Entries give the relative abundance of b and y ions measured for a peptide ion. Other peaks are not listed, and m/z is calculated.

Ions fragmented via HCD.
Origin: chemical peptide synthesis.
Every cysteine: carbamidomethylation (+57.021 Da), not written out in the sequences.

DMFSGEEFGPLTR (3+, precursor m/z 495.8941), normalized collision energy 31
mass:543.325 | abundance:100 | annotation:y5,
mass:486.303 | abundance:76 | annotation:y4,
mass:690.393 | abundance:41 | annotation:y6,
mass:243.655 | abundance:33 | annotation:y4²⁺,
mass:247.075 | abundance:30 | annotation:b2,
mass:389.251 | abundance:24 | annotation:y3,
mass:819.436 | abundance:16 | annotation:y7,
mass:796.282 | abundance:13 | annotation:b7,
mass:1005.500 | abundance:13 | annotation:y9,
mass:394.143 | abundance:12 | annotation:b3,
mass:175.119 | abundance:9 | annotation:y1,
mass:272.166 | abundance:8 | annotation:y5²⁺,
mass:276.167 | abundance:8 | annotation:y2,
mass:1092.532 | abundance:8 | annotation:y10,
mass:667.239 | abundance:7 | annotation:b6,
mass:481.175 | abundance:7 | annotation:b4,
mass:948.479 | abundance:2 | annotation:y8

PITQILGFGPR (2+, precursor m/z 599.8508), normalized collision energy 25
mass:988.557 | abundance:100 | annotation:y9,
mass:211.144 | abundance:91 | annotation:b2,
mass:533.283 | abundance:56 | annotation:y5,
mass:646.367 | abundance:53 | annotation:y6,
mass:759.451 | abundance:30 | annotation:y7,
mass:553.334 | abundance:26 | annotation:b5,
mass:312.192 | abundance:23 | annotation:b3,
mass:887.510 | abundance:23 | annotation:y8,
mass:1101.641 | abundance:19 | annotation:y10,
mass:440.250 | abundance:18 | annotation:b4,
mass:666.419 | abundance:18 | annotation:b6,
mass:175.119 | abundance:17 | annotation:y1,
mass:494.782 | abundance:17 | annotation:y9²⁺,
mass:267.145 | abundance:16 | annotation:y5²⁺,
mass:329.193 | abundance:15 | annotation:y3,
mass:476.262 | abundance:10 | annotation:y4,
mass:272.172 | abundance:6 | annotation:y2

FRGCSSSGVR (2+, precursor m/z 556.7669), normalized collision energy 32
mass:175.119 | abundance:100 | annotation:y1,
mass:809.357 | abundance:88 | annotation:y8,
mass:938.415 | abundance:45 | annotation:b9,
mass:839.346 | abundance:27 | annotation:b8,
mass:304.177 | abundance:25 | annotation:b2,
mass:752.336 | abundance:21 | annotation:y7,
mass:483.233 | abundance:21 | annotation:y9²⁺

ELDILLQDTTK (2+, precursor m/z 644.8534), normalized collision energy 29
mass:818.462 | abundance:100 | annotation:y7,
mass:705.378 | abundance:90 | annotation:y6,
mass:1046.573 | abundance:50 | annotation:y9,
mass:592.294 | abundance:37 | annotation:y5,
mass:358.161 | abundance:32 | annotation:b3,
mass:931.546 | abundance:21 | annotation:y8,
mass:464.235 | abundance:20 | annotation:y4,
mass:243.134 | abundance:16 | annotation:b2,
mass:471.245 | abundance:14 | annotation:b4,
mass:349.208 | abundance:10 | annotation:y3,
mass:584.329 | abundance:7 | annotation:b5,
mass:147.113 | abundance:7 | annotation:y1,
mass:248.160 | abundance:6 | annotation:y2,
mass:697.413 | abundance:2 | annotation:b6,
mass:409.735 | abundance:1 | annotation:y7²⁺,
mass:1159.657 | abundance:1 | annotation:y10,
mass:466.277 | abundance:1 | annotation:y8²⁺

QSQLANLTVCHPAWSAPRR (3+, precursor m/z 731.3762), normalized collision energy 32
mass:868.444 | abundance:100 | annotation:y15²⁺,
mass:832.926 | abundance:66 | annotation:y14²⁺,
mass:719.362 | abundance:52 | annotation:y12²⁺,
mass:175.119 | abundance:40 | annotation:y1,
mass:924.986 | abundance:34 | annotation:y16²⁺,
mass:775.904 | abundance:32 | annotation:y13²⁺,
mass:619.304 | abundance:29 | annotation:y10²⁺,
mass:989.015 | abundance:29 | annotation:y17²⁺,
mass:470.759 | abundance:24 | annotation:y8²⁺,
mass:1032.531 | abundance:19 | annotation:y18²⁺,
mass:216.098 | abundance:18 | annotation:b2,
mass:668.838 | abundance:18 | annotation:y11²⁺,
mass:344.156 | abundance:14 | annotation:b3

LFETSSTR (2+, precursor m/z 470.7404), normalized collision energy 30
mass:680.321 | abundance:100 | annotation:y6,
mass:551.278 | abundance:41 | annotation:y5,
mass:827.389 | abundance:31 | annotation:y7,
mass:261.160 | abundance:18 | annotation:b2,
mass:450.231 | abundance:13 | annotation:y4,
mass:175.119 | abundance:4 | annotation:y1,
mass:363.199 | abundance:4 | annotation:y3,
mass:276.167 | abundance:2 | annotation:y2,
mass:390.202 | abundance:2 | annotation:b3

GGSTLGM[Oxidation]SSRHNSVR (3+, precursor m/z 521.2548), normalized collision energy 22
mass:573.775 | abundance:100 | annotation:y10²⁺,
mass:630.317 | abundance:43 | annotation:y11²⁺,
mass:680.841 | abundance:24 | annotation:y12²⁺,
mass:545.265 | abundance:11 | annotation:y9²⁺,
mass:416.214 | abundance:10 | annotation:b5,
mass:724.357 | abundance:5 | annotation:y13²⁺,
mass:473.235 | abundance:5 | annotation:b6,
mass:303.130 | abundance:4 | annotation:b4,
mass:202.082 | abundance:3 | annotation:b3

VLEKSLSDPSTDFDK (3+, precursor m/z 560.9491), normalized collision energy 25
mass:405.187 | abundance:100 | annotation:y7²⁺,
mass:734.844 | abundance:48 | annotation:y13²⁺,
mass:809.368 | abundance:42 | annotation:y7,
mass:872.472 | abundance:33 | annotation:b8,
mass:791.386 | abundance:29 | annotation:y14²⁺,
mass:213.160 | abundance:29 | annotation:b2,
mass:712.315 | abundance:22 | annotation:y6,
mass:625.283 | abundance:17 | annotation:y5,
mass:436.740 | abundance:13 | annotation:b8²⁺,
mass:462.701 | abundance:7 | annotation:y8²⁺,
mass:409.208 | abundance:7 | annotation:y3,
mass:524.235 | abundance:6 | annotation:y4,
mass:757.445 | abundance:5 | annotation:b7,
mass:924.395 | abundance:4 | annotation:y8,
mass:147.113 | abundance:4 | annotation:y1,
mass:1011.427 | abundance:3 | annotation:y9,
mass:485.266 | abundance:3 | annotation:b9²⁺,
mass:1211.543 | abundance:3 | annotation:y11,
mass:262.140 | abundance:3 | annotation:y2,
mass:670.413 | abundance:3 | annotation:b6,
mass:342.202 | abundance:2 | annotation:b3,
mass:557.329 | abundance:2 | annotation:b5,
mass:528.782 | abundance:2 | annotation:b10²⁺,
mass:1124.511 | abundance:1 | annotation:y10,
mass:470.297 | abundance:1 | annotation:b4,
mass:379.226 | abundance:1 | annotation:b7²⁺,
mass:313.145 | abundance:1 | annotation:y5²⁺,
mass:335.710 | abundance:1 | annotation:b6²⁺,
mass:606.275 | abundance:1 | annotation:y11²⁺

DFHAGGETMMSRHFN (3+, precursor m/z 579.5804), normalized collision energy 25
mass:669.290 | abundance:100 | annotation:y12²⁺,
mass:729.306 | abundance:61 | annotation:b13²⁺,
mass:633.771 | abundance:53 | annotation:y11²⁺,
mass:400.162 | abundance:48 | annotation:b3,
mass:737.819 | abundance:47 | annotation:y13²⁺,
mass:133.061 | abundance:34 | annotation:y1,
mass:660.321 | abundance:29 | annotation:y5,
mass:791.362 | abundance:28 | annotation:y6,
mass:660.777 | abundance:20 | annotation:b12²⁺,
mass:815.332 | abundance:17 | annotation:b8,
mass:280.129 | abundance:17 | annotation:y2,
mass:573.289 | abundance:16 | annotation:y4,
mass:714.284 | abundance:14 | annotation:b7,
mass:512.229 | abundance:12 | annotation:y8²⁺,
mass:802.840 | abundance:12 | annotation:b14²⁺,
mass:396.185 | abundance:11 | annotation:y6²⁺,
mass:946.372 | abundance:10 | annotation:b9,
mass:263.103 | abundance:9 | annotation:b2,
mass:605.261 | abundance:7 | annotation:y10²⁺,
mass:461.705 | abundance:7 | annotation:y7²⁺,
mass:922.402 | abundance:6 | annotation:y7,
mass:408.170 | abundance:4 | annotation:b8²⁺,
mass:417.188 | abundance:3 | annotation:y3,
mass:539.210 | abundance:3 | annotation:b10²⁺

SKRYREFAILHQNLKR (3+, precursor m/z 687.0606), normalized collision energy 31
mass:175.119 | abundance:100 | annotation:y1,
mass:943.031 | abundance:77 | annotation:b15²⁺,
mass:795.458 | abundance:36 | annotation:y6,
mass:658.399 | abundance:35 | annotation:y5,
mass:398.233 | abundance:24 | annotation:y6²⁺,
mass:701.391 | abundance:18 | annotation:b11²⁺,
mass:410.725 | abundance:17 | annotation:b6²⁺,
mass:632.862 | abundance:15 | annotation:b10²⁺,
mass:908.542 | abundance:14 | annotation:y7,
mass:822.442 | abundance:12 | annotation:b13²⁺,
mass:519.778 | abundance:12 | annotation:b8²⁺,
mass:576.320 | abundance:12 | annotation:b9²⁺,
mass:346.204 | abundance:11 | annotation:b5²⁺,
mass:530.341 | abundance:10 | annotation:y4,
mass:844.473 | abundance:10 | annotation:y13²⁺,
mass:454.775 | abundance:9 | annotation:y7²⁺,
mass:878.984 | abundance:8 | annotation:b14²⁺,
mass:1239.732 | abundance:7 | annotation:y10,
mass:372.235 | abundance:7 | annotation:b3,
mass:765.420 | abundance:7 | annotation:b12²⁺,
mass:303.214 | abundance:6 | annotation:y2,
mass:484.259 | abundance:4 | annotation:b7²⁺,
mass:691.400 | abundance:4 | annotation:b5,
mass:922.524 | abundance:3 | annotation:y14²⁺,
mass:416.298 | abundance:3 | annotation:y3

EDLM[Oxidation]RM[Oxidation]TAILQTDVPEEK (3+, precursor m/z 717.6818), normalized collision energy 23
mass:718.350 | abundance:100 | annotation:b12²⁺,
mass:817.394 | abundance:39 | annotation:y7,
mass:945.452 | abundance:29 | annotation:y8,
mass:547.254 | abundance:29 | annotation:b9²⁺,
mass:502.251 | abundance:27 | annotation:y4,
mass:1093.502 | abundance:19 | annotation:b9,
mass:490.712 | abundance:17 | annotation:b8²⁺,
mass:1058.536 | abundance:16 | annotation:y9,
mass:603.797 | abundance:16 | annotation:b10²⁺,
mass:716.346 | abundance:15 | annotation:y6,
mass:980.418 | abundance:12 | annotation:b8,
mass:667.826 | abundance:11 | annotation:b11²⁺,
mass:529.772 | abundance:10 | annotation:y9²⁺,
mass:601.319 | abundance:8 | annotation:y5,
mass:1206.586 | abundance:7 | annotation:b10,
mass:825.397 | abundance:7 | annotation:b14²⁺,
mass:473.230 | abundance:7 | annotation:y8²⁺,
mass:775.863 | abundance:7 | annotation:b13²⁺,
mass:245.077 | abundance:5 | annotation:b2,
mass:1171.620 | abundance:4 | annotation:y10,
mass:276.155 | abundance:3 | annotation:y2,
mass:455.194 | abundance:3 | annotation:b7²⁺,
mass:358.161 | abundance:3 | annotation:b3,
mass:586.314 | abundance:3 | annotation:y10²⁺,
mass:147.113 | abundance:2 | annotation:y1,
mass:909.380 | abundance:1 | annotation:b7

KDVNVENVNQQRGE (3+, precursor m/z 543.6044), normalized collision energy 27
mass:731.343 | abundance:100 | annotation:y6,
mass:799.394 | abundance:75 | annotation:b7,
mass:617.300 | abundance:54 | annotation:y5,
mass:556.309 | abundance:51 | annotation:b5,
mass:489.242 | abundance:43 | annotation:y4,
mass:685.352 | abundance:33 | annotation:b6,
mass:898.463 | abundance:21 | annotation:b8,
mass:400.201 | abundance:19 | annotation:b7²⁺,
mass:361.183 | abundance:18 | annotation:y3,
mass:457.241 | abundance:17 | annotation:b4,
mass:366.175 | abundance:17 | annotation:y6²⁺,
mass:449.735 | abundance:12 | annotation:b8²⁺,
mass:343.179 | abundance:12 | annotation:b6²⁺,
mass:830.411 | abundance:9 | annotation:y7,
mass:944.454 | abundance:8 | annotation:y8,
mass:415.709 | abundance:8 | annotation:y7²⁺,
mass:712.866 | abundance:7 | annotation:b12²⁺,
mass:570.786 | abundance:7 | annotation:b10²⁺,
mass:309.154 | abundance:6 | annotation:y5²⁺,
mass:205.082 | abundance:6 | annotation:y2,
mass:148.060 | abundance:4 | annotation:y1,
mass:1012.506 | abundance:3 | annotation:b9,
mass:537.252 | abundance:3 | annotation:y9²⁺,
mass:506.757 | abundance:3 | annotation:b9²⁺,
mass:472.731 | abundance:3 | annotation:y8²⁺,
mass:244.129 | abundance:2 | annotation:b2,
mass:278.658 | abundance:1 | annotation:b5²⁺,
mass:245.124 | abundance:1 | annotation:y4²⁺,
mass:1073.497 | abundance:1 | annotation:y9,
mass:634.815 | abundance:1 | annotation:b11²⁺,
mass:586.786 | abundance:1 | annotation:y10²⁺,
mass:643.808 | abundance:1 | annotation:y11²⁺,
mass:1140.564 | abundance:1 | annotation:b10